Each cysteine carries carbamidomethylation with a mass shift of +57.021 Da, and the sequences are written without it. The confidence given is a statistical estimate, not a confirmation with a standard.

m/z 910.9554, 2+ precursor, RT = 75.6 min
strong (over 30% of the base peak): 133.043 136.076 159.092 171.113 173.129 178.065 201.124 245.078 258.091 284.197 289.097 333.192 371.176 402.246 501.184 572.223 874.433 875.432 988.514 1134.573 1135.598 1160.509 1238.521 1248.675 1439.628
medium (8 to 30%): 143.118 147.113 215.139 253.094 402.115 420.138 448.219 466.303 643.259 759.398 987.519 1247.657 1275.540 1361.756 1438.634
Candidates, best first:
1. GLLVTVGEDEMMNVWK: very likely, 90%
PTMs: none; Monoisotopic mass: 1819.8848 Da; Intensity explained: 25%; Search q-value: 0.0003; Measured neutral mass: 1819.896 Da; Stretches of unproven order: G1-L2, T5-V6, G7-V14
Annotation: 284.197 b3 | 1238.521 y10 | 1439.628 y12 iso1 | 171.113 b2 | 159.092 immonium W | 333.192 y2 | 466.303 b5-H2O | 1438.634 y12 | 143.118 a2 | 147.113 y1

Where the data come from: Protein cleavage by trypsin. Fragmentation mode: HCD.